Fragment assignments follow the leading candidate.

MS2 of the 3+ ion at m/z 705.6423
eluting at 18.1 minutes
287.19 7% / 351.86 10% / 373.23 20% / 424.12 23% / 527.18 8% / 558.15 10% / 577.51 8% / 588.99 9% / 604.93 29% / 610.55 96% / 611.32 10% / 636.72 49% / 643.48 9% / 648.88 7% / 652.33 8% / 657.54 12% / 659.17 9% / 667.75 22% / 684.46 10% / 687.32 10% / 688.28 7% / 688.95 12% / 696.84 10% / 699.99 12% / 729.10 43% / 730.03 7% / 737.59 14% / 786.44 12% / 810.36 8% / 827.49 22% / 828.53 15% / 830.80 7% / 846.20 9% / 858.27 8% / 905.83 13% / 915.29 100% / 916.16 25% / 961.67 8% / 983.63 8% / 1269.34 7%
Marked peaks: 351.86 = y7++, 846.20 = y9 +GS, 373.23 = y11+++ +RD, 636.72 = y13++ +PG, 729.10 = y15++ +GQ, 786.44 = y16++ +D, 858.27 = y18++ +GS, 915.29 = y19++ +P(ox), 610.55 = y19+++, 287.19 = b3 +DGN, 659.17 = b7, 1269.34 = b13, 684.46 = y7-H2O, 527.18 = b6-NH3, 699.99 = p-H2O+++
Leading candidate: DGNP(ox)GSDGQPGRDGSP(ox)GGKGDR
Match probability: 40%
Could also be: none
Measured neutral mass: 2113.905 Da

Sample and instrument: organism=Mus musculus. Experimental condition: treatment: pulsed SILAC heavy lysine diet. The protease here was trypsin. Which fragmentation method? CID. Low-resolution MS/MS; allow 0.5 m/z on fragment masses.